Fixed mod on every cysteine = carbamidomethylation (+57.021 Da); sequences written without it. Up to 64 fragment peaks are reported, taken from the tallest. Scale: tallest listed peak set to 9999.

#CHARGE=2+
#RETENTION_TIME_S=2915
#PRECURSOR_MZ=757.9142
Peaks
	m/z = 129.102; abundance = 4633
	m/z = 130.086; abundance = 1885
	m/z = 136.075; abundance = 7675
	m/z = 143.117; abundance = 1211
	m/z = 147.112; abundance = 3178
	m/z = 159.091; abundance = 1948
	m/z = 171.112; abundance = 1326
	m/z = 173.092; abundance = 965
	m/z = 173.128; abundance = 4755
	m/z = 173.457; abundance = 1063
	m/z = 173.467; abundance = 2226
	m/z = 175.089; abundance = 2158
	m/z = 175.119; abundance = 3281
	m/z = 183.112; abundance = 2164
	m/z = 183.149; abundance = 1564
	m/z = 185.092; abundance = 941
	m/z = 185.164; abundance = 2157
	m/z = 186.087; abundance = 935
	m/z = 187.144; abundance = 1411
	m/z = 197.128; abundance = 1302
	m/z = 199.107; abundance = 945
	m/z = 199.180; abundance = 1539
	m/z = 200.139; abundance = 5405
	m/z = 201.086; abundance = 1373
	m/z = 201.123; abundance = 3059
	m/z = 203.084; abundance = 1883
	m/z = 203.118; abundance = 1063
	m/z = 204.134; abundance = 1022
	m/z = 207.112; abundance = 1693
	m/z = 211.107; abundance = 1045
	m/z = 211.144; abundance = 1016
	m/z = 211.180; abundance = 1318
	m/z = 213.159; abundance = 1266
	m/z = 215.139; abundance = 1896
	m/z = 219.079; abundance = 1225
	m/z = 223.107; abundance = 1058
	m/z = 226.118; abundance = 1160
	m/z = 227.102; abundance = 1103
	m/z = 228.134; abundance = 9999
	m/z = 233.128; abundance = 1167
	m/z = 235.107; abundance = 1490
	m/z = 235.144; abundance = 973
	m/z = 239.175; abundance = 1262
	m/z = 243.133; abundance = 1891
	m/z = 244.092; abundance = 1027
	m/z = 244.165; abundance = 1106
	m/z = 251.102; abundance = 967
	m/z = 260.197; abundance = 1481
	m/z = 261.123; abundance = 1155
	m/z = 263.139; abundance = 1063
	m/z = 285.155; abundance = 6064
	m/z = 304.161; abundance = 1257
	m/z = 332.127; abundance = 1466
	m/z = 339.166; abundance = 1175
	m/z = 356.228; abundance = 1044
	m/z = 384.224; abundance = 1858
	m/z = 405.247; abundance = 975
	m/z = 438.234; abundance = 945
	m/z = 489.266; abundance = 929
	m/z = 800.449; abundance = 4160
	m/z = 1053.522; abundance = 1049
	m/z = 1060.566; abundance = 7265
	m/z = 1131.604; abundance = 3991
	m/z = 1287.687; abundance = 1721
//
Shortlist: {"NLGVAPYPTIEVGGK": 0.99}
Molecular formula: C69H111N17O21; Theoretical neutral mass: 1513.8140 Da; Share of listed intensity explained: 56%; Backbone bonds with an ion: 8 of 14; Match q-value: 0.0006; Observed mass: 1513.814 Da
Peak identities: 129.102 y(1)-H2O | 130.086 y(1)-NH3 | 136.075 imm Y | 143.117 internal-LG-CO | 147.112 y(1) | 171.112 internal-LG | 187.144 internal-TI-CO | 197.128 internal-TI-H2O | 199.107 internal-PT | 200.139 a(2) | 204.134 y(2) | 211.107 b(2)-NH3 | 215.139 internal-TI | 228.134 b(2) | 233.128 internal-PY-CO | 243.133 internal-IE | 261.123 internal-PY | 285.155 b(3) | 356.228 a(4) | 384.224 b(4) | 438.234 b(5)-NH3 | 489.266 y(5) | 800.449 y(8) | 1060.566 y(10) | 1131.604 y(11) | 1287.687 y(13)

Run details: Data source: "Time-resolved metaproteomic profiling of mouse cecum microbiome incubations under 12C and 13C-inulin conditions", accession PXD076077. The proteins were cleaved with trypsin. Instrument used: Orbitrap Fusion. Fragmentation used: HCD.